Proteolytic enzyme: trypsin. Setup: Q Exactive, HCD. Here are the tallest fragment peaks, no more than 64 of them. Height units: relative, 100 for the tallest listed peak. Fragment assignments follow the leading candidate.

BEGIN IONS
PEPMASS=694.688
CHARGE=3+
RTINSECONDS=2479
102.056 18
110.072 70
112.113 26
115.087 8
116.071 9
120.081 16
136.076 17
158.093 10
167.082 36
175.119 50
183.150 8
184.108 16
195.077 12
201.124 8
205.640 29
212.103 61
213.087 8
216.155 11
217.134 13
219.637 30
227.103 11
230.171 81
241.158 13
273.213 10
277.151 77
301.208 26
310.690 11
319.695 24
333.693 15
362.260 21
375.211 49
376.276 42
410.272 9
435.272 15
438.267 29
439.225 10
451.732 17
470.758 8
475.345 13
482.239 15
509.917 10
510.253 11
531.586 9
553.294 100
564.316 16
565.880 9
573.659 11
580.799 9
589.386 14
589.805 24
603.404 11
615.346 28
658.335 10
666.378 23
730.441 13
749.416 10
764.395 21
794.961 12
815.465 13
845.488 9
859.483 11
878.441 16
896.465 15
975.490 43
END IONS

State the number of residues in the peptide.
A total of 15 residues.

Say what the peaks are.
175.119,y1 +R
435.272,y3 +LF
564.316,y4 +E
764.395,y6 +AE
878.441,y7 +N
975.490,y8 +P
158.093,y1-NH3
102.056,immonium E
110.072,immonium H
120.081,immonium F
230.171,cleaved tag

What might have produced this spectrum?
* (tmt)-HWLTEPNPNAEELFR	0.90

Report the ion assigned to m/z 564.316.
m/z: 564.316 | Ion: y4 | Description: the last 4 residues (ELFR), charge 1+

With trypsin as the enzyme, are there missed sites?
None.